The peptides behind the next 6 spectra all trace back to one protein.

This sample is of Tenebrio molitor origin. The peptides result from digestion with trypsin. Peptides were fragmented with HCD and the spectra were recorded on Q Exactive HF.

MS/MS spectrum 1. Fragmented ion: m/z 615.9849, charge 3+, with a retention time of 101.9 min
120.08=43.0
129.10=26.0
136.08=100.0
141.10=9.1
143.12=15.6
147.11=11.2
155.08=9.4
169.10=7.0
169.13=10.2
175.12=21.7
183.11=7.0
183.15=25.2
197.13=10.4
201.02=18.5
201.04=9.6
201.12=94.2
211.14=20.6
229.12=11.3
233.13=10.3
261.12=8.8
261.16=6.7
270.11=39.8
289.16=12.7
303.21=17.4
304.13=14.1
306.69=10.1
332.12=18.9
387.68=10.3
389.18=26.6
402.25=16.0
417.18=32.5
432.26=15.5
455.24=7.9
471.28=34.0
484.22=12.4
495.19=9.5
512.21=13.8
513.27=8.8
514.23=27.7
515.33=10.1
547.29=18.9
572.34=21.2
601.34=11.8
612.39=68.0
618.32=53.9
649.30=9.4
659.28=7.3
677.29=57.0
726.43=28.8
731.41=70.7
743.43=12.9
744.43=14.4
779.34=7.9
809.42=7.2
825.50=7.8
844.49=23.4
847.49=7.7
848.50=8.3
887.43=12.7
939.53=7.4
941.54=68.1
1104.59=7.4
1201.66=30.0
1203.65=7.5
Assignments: 175.12: y1, 303.21: y2, 432.26: y3, 547.29: y4, 618.32: y5, 731.41: y6, 844.49: y7, 941.54: y8, 471.28: y8++, 1201.66: y10, 809.42: y14++, 229.12: b2, 201.12: a2, 155.08: PG internal, 183.15: IP-CO internal, 211.14: IP internal, 233.13: PY-CO internal, 261.12: PY internal, 270.11: PGD internal, 417.18: PGDF internal, 514.23: PGDFP internal, 677.29: PGDFPY internal, 120.08: immonium F, 136.08: immonium Y
Top hit: DIPGDFPYPIIADEKR - 99%

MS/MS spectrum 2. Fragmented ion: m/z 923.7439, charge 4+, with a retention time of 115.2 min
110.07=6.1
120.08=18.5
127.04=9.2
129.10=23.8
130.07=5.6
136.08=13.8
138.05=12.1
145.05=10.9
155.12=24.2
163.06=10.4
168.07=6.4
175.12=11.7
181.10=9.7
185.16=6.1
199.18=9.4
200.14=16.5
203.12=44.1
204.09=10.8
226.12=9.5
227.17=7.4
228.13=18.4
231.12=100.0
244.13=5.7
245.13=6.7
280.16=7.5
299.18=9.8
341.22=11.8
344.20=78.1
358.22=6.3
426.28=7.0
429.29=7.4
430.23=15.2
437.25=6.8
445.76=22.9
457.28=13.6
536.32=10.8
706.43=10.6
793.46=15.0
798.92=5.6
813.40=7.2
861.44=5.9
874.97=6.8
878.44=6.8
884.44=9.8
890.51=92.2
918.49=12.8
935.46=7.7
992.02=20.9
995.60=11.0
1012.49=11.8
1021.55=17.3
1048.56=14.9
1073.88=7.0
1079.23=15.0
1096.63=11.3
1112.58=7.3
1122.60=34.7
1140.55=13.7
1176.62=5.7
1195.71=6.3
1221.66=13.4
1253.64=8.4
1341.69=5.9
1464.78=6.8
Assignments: 175.12: y1, 437.25: y3, 536.32: y4, 706.43: y6, 793.46: y7, 890.51: y8, 445.76: y8++, 1021.55: y9, 1122.60: y10, 1221.66: y11, 1464.78: y13, 874.97: y16++, 918.49: y17++, 992.02: y18++, 1048.56: y19++, 1112.58: y20++, 1176.62: y21++, 1079.23: y29+++, 231.12: b2, 344.20: b3, 457.28: b4, 798.92: b14++, 203.12: a2, 429.29: a4, 199.18: IL-CO internal, 200.14: QV-CO internal, 227.17: IL internal, 228.13: QV internal, 244.13: DK internal, 245.13: MI internal, 358.22: MIL internal, 120.08: immonium F, 136.08: immonium Y
Top hit: VMILPTVKEEEAQQLFSGQVDKVTMPSGIVYVR - 99%

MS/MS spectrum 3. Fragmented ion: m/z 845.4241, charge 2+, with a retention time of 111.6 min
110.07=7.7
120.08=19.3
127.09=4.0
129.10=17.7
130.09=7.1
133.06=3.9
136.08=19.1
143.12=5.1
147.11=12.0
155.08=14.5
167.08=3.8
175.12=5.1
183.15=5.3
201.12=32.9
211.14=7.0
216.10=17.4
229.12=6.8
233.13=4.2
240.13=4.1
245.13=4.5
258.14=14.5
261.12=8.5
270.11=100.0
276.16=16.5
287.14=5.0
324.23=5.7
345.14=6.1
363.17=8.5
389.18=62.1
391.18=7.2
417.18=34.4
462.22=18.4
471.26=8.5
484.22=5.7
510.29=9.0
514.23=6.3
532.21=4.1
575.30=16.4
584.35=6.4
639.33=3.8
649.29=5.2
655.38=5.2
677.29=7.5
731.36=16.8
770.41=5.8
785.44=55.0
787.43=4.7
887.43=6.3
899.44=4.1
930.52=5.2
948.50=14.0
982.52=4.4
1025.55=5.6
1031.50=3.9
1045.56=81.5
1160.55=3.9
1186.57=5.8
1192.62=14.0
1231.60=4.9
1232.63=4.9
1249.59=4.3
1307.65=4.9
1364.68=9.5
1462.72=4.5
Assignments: 147.11: y1, 276.16: y2, 391.18: y3, 462.22: y4, 575.30: y5, 785.44: y7, 948.50: y8, 1045.56: y9, 1192.62: y10, 1307.65: y11, 1364.68: y12, 731.36: y13++, 229.12: b2, 129.10: y1-H2O, 130.09: y1-NH3, 258.14: y2-H2O, 201.12: a2, 127.09: PG-CO internal, 155.08: PG internal, 183.15: IP-CO internal, 211.14: IP internal, 233.13: PY-CO internal, 245.13: FP internal, 261.12: PY internal, 270.11: PGD internal, 324.23: PII internal, 417.18: PGDF internal, 471.26: PYPI internal, 510.29: PIIAD internal, 514.23: PGDFP internal, 584.35: PYPII internal, 639.33: PIIADE internal, 655.38: PYPIIA internal, 677.29: PGDFPY internal, 120.08: immonium F, 136.08: immonium Y
Top hit: DIPGDFPYPIIADEK - 99%

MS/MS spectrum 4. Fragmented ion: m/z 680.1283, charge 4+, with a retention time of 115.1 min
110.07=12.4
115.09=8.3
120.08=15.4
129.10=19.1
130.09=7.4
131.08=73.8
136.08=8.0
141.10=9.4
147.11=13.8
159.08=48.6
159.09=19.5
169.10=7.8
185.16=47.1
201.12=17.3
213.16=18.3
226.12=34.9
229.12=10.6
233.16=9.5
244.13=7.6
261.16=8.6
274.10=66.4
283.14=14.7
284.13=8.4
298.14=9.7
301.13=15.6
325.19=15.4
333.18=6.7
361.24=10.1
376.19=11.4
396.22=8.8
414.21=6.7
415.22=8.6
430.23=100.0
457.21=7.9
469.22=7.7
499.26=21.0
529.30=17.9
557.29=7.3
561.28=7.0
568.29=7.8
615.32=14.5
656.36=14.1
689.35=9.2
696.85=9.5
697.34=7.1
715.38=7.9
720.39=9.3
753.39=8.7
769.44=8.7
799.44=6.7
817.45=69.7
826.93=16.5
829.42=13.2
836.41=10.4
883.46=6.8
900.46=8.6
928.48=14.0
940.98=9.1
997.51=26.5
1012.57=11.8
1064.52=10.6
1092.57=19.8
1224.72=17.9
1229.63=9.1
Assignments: 147.11: y1, 333.18: y3, 430.23: y4, 529.30: y5, 715.38: y6, 829.42: y7, 900.46: y8, 997.51: y9, 499.26: y9++, 213.16: b2, 415.22: b4, 656.36: b6, 769.44: b7, 1224.72: b11, 129.10: y1-H2O, 130.09: y1-NH3, 185.16: a2, 283.14: PAN internal, 284.13: PGE internal, 325.19: PQV internal, 396.22: PQVA internal, 469.22: PANW internal, 568.29: PANWV internal, 159.09: immonium W
Top hit: VIDSLQLVDKIPQVATPANWVPGEK - 99%

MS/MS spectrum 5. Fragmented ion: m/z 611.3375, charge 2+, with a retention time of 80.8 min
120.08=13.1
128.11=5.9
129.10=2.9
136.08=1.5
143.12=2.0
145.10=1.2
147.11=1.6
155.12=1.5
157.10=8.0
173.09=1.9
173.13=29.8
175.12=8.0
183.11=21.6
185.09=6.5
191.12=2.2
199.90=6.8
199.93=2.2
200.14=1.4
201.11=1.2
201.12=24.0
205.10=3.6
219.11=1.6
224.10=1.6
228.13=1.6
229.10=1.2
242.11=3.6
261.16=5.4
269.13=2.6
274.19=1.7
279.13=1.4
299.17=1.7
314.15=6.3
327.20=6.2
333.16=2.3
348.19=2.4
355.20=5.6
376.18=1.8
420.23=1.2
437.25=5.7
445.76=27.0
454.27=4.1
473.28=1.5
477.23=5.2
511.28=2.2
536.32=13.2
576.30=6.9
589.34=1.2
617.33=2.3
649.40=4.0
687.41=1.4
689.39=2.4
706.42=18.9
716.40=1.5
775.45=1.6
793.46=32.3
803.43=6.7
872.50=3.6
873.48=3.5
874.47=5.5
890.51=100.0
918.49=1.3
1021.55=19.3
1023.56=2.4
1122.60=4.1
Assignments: 175.12: y1, 274.19: y2, 437.25: y3, 536.32: y4, 649.40: y5, 706.42: y6, 793.46: y7, 890.51: y8, 445.76: y8++, 1021.55: y9, 511.28: y9++, 1122.60: y10, 201.12: b2, 420.23: y3-NH3, 775.45: y7-H2O, 872.50: y8-H2O, 873.48: y8-NH3, 183.11: b2-H2O, 314.15: b3-H2O, 173.13: a2, 157.10: PS-CO internal, 185.09: PS internal, 201.11: MP-CO internal, 224.10: PSG-H2O internal, 229.10: MP internal, 242.11: PSG internal, 355.20: PSGI internal, 454.27: PSGIV internal, 617.33: PSGIVY internal, 136.08: immonium Y
Top hit: VTMPSGIVYVR - 99%

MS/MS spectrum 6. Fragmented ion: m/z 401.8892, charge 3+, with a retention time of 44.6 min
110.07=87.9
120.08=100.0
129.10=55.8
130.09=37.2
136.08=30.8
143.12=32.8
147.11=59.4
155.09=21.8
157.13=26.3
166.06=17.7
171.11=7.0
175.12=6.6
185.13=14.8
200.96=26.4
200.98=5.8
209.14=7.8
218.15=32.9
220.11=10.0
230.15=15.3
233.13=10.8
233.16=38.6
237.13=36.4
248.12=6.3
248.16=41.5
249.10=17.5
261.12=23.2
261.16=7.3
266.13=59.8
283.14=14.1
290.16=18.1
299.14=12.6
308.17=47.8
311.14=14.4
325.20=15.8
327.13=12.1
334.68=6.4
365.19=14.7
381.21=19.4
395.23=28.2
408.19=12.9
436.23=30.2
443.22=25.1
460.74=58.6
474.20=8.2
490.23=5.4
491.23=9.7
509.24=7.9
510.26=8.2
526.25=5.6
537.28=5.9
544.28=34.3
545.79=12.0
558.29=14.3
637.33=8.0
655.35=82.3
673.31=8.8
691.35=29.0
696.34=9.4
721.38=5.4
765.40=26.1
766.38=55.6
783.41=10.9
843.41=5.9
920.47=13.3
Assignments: 147.11: y1, 248.16: y2, 395.23: y3, 558.29: y4, 655.35: y5, 783.41: y6, 920.47: y7, 460.74: y7++, 545.79: y9++, 185.13: b2, 129.10: y1-H2O, 130.09: y1-NH3, 230.15: y2-H2O, 637.33: y5-H2O, 765.40: y6-H2O, 766.38: y6-NH3, 537.28: y9-NH3++, 157.13: a2, 143.12: AV-CO internal, 171.11: AV internal, 209.14: VH-CO internal, 233.13: PY-CO internal, 237.13: VH internal, 261.12: PY internal, 266.13: HQ internal, 283.14: YF-CO internal, 308.17: AVH internal, 311.14: YF internal, 365.19: VHQ internal, 436.23: AVHQ internal, 509.24: PYFT internal, 526.25: HQPY internal, 110.07: immonium H, 120.08: immonium F, 136.08: immonium Y
Top hit: IAVHQPYFTK - 99%

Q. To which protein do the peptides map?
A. 1-Cys peroxiredoxin (GEV33_013510, A0A8J6H714).

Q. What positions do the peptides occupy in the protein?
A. IAVHQPYFTK (52-61), DIPGDFPYPIIADEK (90-104), DIPGDFPYPIIADEKR (90-105), VIDSLQLVDKIPQVATPANWVPGEK (160-184), VMILPTVKEEEAQQLFSGQVDKVTMPSGIVYVR (185-217), VTMPSGIVYVR (207-217).

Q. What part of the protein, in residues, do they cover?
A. 84 out of 224 residues (38%).